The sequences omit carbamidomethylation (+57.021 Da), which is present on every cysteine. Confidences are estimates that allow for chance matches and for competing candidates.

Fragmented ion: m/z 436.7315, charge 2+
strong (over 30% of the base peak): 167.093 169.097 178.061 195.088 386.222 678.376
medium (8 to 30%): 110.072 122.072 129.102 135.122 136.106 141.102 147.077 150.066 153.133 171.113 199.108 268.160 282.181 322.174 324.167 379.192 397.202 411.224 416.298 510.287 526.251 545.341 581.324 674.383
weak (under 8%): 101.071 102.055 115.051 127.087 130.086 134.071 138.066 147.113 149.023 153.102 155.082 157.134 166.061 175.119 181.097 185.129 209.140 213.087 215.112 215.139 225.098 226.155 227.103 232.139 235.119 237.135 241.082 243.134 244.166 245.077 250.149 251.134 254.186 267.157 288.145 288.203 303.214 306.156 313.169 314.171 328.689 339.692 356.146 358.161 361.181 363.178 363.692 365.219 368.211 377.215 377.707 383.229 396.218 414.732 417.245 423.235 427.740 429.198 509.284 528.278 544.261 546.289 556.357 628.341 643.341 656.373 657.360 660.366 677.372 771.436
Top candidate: GHPALEDK[+6.0201]
Assignment confidence: almost certain, 99%
Other possibilities: -
PTMs: a heavy SILAC label on K8; Molecular formula: C31[13C]6H59N11O13; Calculated mass: 871.4495 Da; Bond coverage: 6 of 7; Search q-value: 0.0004; Protein: Choline dehydrogenase, mitochondrial (Chdh, Q8BJ64); Protein's organism: Mus musculus; Order taken from the database: G1-H2
Identified fragments: imm E at 102.055 | imm H at 110.072 | y1-H2O at 135.122 | y1-NH3 at 136.106 | y1 at 153.133 | a2 at 167.093 | b2 at 195.088 | y2-H2O at 250.149 | y2-NH3 at 251.134 | y2 at 268.160 | int(PAL) at 282.181 | int(HPA) at 306.156 | int(ALE) at 314.171 | y6++ at 339.692 | int(LED) at 358.161 | b4 at 363.178 | y3-H2O at 379.192 | y3 at 397.202 | int(PALE) at 411.224 | int(ALED) at 429.198 | y4 at 510.287 | int(PALED) at 526.251 | y5 at 581.324 | y6-H2O at 660.366 | y6 at 678.376

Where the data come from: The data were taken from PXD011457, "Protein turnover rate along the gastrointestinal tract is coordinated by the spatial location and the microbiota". The sample under study is from Mus musculus. The proteins had been digested by trypsin. Ions fragmented via HCD.